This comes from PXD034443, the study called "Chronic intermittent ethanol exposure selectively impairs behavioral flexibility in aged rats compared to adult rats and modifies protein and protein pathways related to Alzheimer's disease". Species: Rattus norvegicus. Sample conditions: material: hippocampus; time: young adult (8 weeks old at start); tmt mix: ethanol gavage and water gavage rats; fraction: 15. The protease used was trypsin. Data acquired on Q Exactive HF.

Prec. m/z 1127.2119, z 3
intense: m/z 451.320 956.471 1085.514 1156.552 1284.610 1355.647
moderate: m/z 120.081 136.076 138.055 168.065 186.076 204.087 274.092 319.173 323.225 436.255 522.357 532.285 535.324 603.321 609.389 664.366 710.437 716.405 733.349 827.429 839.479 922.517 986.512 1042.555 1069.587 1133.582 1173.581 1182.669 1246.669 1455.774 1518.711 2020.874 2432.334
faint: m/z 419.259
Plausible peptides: {"(+304.21)-MVEYEEAQAYADDNSLLFM(+15.99)ETSAK(+304.21)": "99%"}
Modified residues: a TMTpro tag on the N-terminus, oxidation on M19 and a TMTpro tag on K24 | Elemental formula: C135[13C]14H229N29[15N]4O51S2 | Backbone bonds with an ion: 19 of 23 | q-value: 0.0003 | Taxon: Rattus norvegicus | Measured neutral mass: 3378.614 Da | Order not shown by the fragments: A11-S15
Marked peaks: imm(F) 120.081 | imm(Y) 136.076 | b1 436.255 | y1 451.320 | y2 522.357 | b2 535.324 | y3 609.389 | b3 664.366 | y4 710.437 | b4 827.429 | y5 839.479 | y6-CH4SO 922.517 | b5 956.471 | y6 986.512 | y7-CH4SO 1069.587 | b6 1085.514 | y7 1133.582 | b7 1156.552 | y8-CH4SO 1182.669 | y8 1246.669 | b8 1284.610 | b9 1355.647 | b10 1518.711 | b15 2020.874